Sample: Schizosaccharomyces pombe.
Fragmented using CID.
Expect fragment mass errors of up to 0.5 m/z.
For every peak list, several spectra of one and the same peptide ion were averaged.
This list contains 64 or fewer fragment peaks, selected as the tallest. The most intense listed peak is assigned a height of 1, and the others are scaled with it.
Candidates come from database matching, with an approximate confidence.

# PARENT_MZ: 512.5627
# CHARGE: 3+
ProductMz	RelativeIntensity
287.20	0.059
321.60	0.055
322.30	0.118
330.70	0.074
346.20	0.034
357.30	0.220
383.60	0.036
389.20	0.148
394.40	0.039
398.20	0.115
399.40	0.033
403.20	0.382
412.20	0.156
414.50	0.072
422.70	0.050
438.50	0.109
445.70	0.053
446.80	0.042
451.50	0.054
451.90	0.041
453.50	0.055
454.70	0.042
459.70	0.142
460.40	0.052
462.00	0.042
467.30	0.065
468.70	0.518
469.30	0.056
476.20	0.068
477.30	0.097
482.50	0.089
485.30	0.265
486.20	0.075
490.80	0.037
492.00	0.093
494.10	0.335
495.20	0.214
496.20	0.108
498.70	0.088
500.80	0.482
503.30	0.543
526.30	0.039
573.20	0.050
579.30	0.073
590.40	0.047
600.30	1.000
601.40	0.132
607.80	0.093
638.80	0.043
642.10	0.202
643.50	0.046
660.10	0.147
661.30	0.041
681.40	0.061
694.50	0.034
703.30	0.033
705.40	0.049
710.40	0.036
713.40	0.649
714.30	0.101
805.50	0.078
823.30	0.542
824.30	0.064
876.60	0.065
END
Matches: {"HC(cam)FQSYIDYFR": "99%"}
Calculated mass: 1534.6663 Da | Explained intensity: 55% | Bond coverage: 7 of 10 | Source protein: Cytochrome c oxidase subunit 12, mitochondrial (cox12, O94581) | Residues: 32-42 | Order not shown by the fragments: H1-Q4
Assignments: y2+ 322.30, b5++ 330.70, y5++ 357.30, b6-H2O++ 403.20, b6++ 412.20, b7-H2O++ 459.70, y3-H2O+ 467.30, b7++ 468.70, y7++ 482.50, y3+ 485.30, y3+ isotope 486.20, b8++ 526.30, b4+ 573.20, y4+ 600.30, y4+ isotope 601.40, b9++ 607.80, b10++ 681.40, y5+ 713.40, y5+ isotope 714.30, b6+ 823.30, b6+ isotope 824.30, y6+ 876.60